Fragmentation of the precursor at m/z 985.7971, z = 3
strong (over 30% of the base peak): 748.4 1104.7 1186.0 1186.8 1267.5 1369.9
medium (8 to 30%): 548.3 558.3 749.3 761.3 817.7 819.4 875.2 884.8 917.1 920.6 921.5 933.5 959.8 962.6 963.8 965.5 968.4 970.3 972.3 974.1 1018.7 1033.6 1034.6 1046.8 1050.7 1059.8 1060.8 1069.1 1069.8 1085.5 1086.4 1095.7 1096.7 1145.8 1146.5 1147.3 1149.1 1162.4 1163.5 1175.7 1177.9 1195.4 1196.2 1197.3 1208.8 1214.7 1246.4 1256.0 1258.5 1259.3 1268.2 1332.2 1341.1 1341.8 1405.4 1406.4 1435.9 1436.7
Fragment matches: 548.3 -> y5, 748.4 -> y7 +TV, 819.4 -> y8 +A, 920.6 -> y9 +T, 1033.6 -> y10 +L, 761.3 -> y14++, 817.7 -> y15++ +I, 875.2 -> y16++ +D, 1046.8 -> y19++ +LDD, 1186.0 -> y21++ +YD, 1267.5 -> y22++ +Y, 1341.1 -> y23++ +F, 1018.7 -> b17++, 1069.1 -> b18++ +T, 1104.7 -> b19++ +A, 1405.4 -> b25++, 558.3 -> a5, 921.5 -> y9 iso1, 1034.6 -> y10 iso1
Possible peptides:
1) FAGFYYDLDDDIKTEELTATVTEGNK, confident
PTMs: none; Calculated mass: 2954.3709 Da; Precursor mass error: -0.5 ppm; Explained intensity: 38%; Backbone bonds with an ion: 13 of 25; Peptide ends: one end was not made by the enzyme; Residues the ladder does not order: F1-G3, Y6-D7, L8-D10, K13-E16, T20-V21, T22-N25

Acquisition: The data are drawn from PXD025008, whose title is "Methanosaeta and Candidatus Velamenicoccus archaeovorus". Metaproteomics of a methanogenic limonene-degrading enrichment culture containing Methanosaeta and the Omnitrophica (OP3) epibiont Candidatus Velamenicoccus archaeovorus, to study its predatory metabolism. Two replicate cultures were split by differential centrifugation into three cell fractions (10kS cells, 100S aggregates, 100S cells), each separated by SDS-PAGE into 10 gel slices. Experimental condition: run type: fraction series; organism: Methanosaeta and Candidatus Velamenicoccus archaeovorus (enrichment culture); material: cells; medium: methanogenic medium with limonene as carbon source; fraction: gel slice 10. The proteins had been digested by trypsin. Instrument: LTQ Orbitrap Velos; fragmentation: CID. Expect fragment mass errors of up to 0.5 m/z.